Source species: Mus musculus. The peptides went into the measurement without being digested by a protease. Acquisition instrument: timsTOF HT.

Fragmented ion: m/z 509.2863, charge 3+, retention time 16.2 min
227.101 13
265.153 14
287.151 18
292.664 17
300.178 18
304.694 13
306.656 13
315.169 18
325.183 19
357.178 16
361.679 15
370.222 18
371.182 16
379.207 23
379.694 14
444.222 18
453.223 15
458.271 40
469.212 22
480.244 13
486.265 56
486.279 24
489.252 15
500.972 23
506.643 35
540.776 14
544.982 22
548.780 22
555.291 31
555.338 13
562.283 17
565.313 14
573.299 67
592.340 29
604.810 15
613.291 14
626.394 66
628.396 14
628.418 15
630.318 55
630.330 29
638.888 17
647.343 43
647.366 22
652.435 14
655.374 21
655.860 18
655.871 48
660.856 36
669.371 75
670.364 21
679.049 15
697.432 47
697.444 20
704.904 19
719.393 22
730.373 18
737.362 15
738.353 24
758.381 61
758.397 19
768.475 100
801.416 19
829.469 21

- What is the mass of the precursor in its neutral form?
  1524.837 Da, the result of (m/z minus 1.00728) times 3.

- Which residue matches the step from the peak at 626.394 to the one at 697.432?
  Gap of 71.038 observed, consistent with residue mass 71.037 for alanine (A).

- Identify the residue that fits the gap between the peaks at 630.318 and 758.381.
  gap=128.063; residue=glutamine (Q); residue mass=128.059

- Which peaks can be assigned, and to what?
  626.394 is y6, 697.432 is y7 +A, 768.475 is y8 +A, 486.265 is b4, 573.299 is b5 +S, 287.151 is b5(2+), 630.318 is b6 +G, 758.381 is b7 +Q, 379.694 is b7(2+), 669.371 is b13(2+), 555.291 is b5-H2O, 613.291 is b6-NH3, 306.656 is b6-H2O(2+), 371.182 is b7-NH3(2+), 660.856 is b13-NH3(2+), 458.271 is a4, 370.222 is int. AAAR

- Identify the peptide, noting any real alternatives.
  RESLSGQAAARPLVA
Probability correct: 99%
Close rivals: none found

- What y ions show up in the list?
  y6, y7 and y8.

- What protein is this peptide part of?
  Cytochrome b-c1 complex subunit Rieske, mitochondrial (Uqcrfs1, Q9CR68), residues 52 to 66.

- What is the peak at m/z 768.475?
  The signal at m/z 768.475 is annotated y8: the last 8 residues (AAARPLVA), charge 1+.